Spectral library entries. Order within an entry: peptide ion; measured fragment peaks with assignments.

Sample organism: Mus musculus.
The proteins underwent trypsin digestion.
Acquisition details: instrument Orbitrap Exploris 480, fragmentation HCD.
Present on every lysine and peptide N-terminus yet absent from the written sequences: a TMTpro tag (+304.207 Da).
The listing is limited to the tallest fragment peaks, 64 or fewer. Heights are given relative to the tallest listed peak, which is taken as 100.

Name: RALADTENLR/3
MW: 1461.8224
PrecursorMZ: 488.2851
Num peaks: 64
120.081 9
136.076 19
156.078 8
157.135 10
158.093 25 y1-NH3
158.118 9
159.092 10
175.120 99 y1
175.125 8
207.644 14
226.607 61
226.615 49
229.131 12
230.172 19
245.151 13
271.178 14 y2-NH3
288.204 13 y2
294.695 29
303.205 9
305.216 33 intact tag
335.654 8
388.290 17
390.305 8
402.248 16 y3
416.257 36 b5++
418.302 21
428.824 9
428.937 23
444.291 18
451.323 100
461.307 9
466.782 11 b6++
503.261 8
507.269 10
515.330 30 b2-NH3
517.305 11
531.305 24 b7++
564.407 17
588.324 17 b8++
588.382 18
588.826 20 b8++ isotope
618.382 33
628.414 14 b3-NH3
632.340 60 y5
642.841 15
645.850 15
650.856 19
651.355 31
651.855 38
652.356 41
654.364 38
654.865 40
666.855 13
671.368 10
675.405 27
677.384 8
717.426 11
719.431 8
747.367 22 y6
747.424 26
818.405 23 y7
876.470 22
931.491 12 y8
1002.529 23 y9
Chance of being right: 99%

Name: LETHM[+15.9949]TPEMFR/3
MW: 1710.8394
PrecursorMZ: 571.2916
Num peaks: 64
120.082 11 Imm-F
158.093 9 y1-NH3
175.120 27 y1
185.093 4
193.110 6
195.089 4
199.109 5 internal TP
211.120 6 internal TH-CO
221.105 8 internal TH-H2O
226.606 9
226.614 18
227.104 13 internal PE
239.116 8 internal TH
251.123 4
305.163 8 y2-NH3
305.217 6 intact tag
322.153 5
322.189 6 y2
328.153 4 internal TPE
340.167 5 y5++
357.219 6
358.145 10 internal PEM
370.228 6
371.217 8
379.233 36
384.225 10 b4-H2O++
390.306 8 a1
393.231 29 b4++
418.301 24 b1
434.749 8
436.204 6 y3-NH3
451.322 7
453.231 21 y3
466.749 6 b5++
500.739 7
517.273 4 b6++
519.351 7 a2
529.811 11
538.817 8
543.954 4
547.345 66 b2
549.958 8 p-CH4SO+++
582.273 10 y4
604.367 12
620.399 13 a3
630.383 24 b3-H2O
648.393 92 b3
662.300 10 y5-NH3
679.328 100 y5
736.349 21
744.364 5
757.459 4 a4
762.365 6 y6-H2O
763.347 7 y6-NH3
780.376 43 y6
785.456 6 b4
819.387 5
837.395 4
845.402 13
863.414 67 y7-CH4SO
927.411 12 y7
1000.474 15 y8-CH4SO
1101.522 5 y9-CH4SO
1230.563 4 y10-CH4SO
Chance of being right: 99%